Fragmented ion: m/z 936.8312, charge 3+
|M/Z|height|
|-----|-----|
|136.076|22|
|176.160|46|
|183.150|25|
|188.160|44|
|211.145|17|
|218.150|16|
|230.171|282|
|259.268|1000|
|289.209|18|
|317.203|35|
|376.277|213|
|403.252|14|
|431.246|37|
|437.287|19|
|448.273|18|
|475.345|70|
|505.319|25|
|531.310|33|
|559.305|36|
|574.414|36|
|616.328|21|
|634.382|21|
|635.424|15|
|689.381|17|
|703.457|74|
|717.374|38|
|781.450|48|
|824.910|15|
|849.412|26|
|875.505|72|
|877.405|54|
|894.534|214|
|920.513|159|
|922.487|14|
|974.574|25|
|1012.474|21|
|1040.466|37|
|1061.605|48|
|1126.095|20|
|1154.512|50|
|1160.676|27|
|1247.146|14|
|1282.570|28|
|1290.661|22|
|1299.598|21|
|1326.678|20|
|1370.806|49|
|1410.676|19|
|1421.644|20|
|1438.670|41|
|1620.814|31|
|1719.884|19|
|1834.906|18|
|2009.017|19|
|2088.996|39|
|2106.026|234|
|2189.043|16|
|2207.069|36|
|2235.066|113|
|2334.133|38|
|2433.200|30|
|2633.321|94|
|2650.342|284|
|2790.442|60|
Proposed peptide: [TMT6plex]-SNQGTC[Carbamidomethyl]YNQRPIVSVGDEVVK[TMT6plex]
Confidence: 99%
Monoisotopic mass: 2807.4642 Da
Mass error: +2.7 ppm
Intensity explained: 46%
From protein: DNA-directed RNA polymerase subunit beta (rpoB, P37870)
Residues: 718-738
Species: Bacillus subtilis
Observed mass: 2807.472 Da
Fragment ions:
376.277	y1+
475.345	y2+
574.414	y3+
703.457	y4+
875.505	y6+
974.574	y7+
1061.605	y8+
531.310	y8++
1160.676	y9+
1370.806	y11+
317.203	b1+
431.246	b2+
559.305	b3+
616.328	b4+
717.374	b5+
877.405	b6+
1040.466	b7+
1154.512	b8+
1282.570	b9+
1438.670	b10+
824.910	b12++
1834.906	b14+
2106.026	b17+
2235.066	b18+
2334.133	b19+
2433.200	b20+
1421.644	b10-NH3+
2088.996	b17-NH3+
289.209	a1+
403.252	a2+
689.381	a5+
849.412	a6+
1012.474	a7+
1410.676	a10+
2207.069	a18+
136.076	imm Y
230.171	whole tag

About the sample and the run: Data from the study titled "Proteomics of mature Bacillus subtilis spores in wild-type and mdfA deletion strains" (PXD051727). The biological material was derived from Bacillus subtilis PY79. Experimental condition: strain: PY79; material: mature spores; extract: high pH reversed-phase peptide fraction; fraction: 3. The protease used was trypsin. Spectra were acquired on Orbitrap Fusion.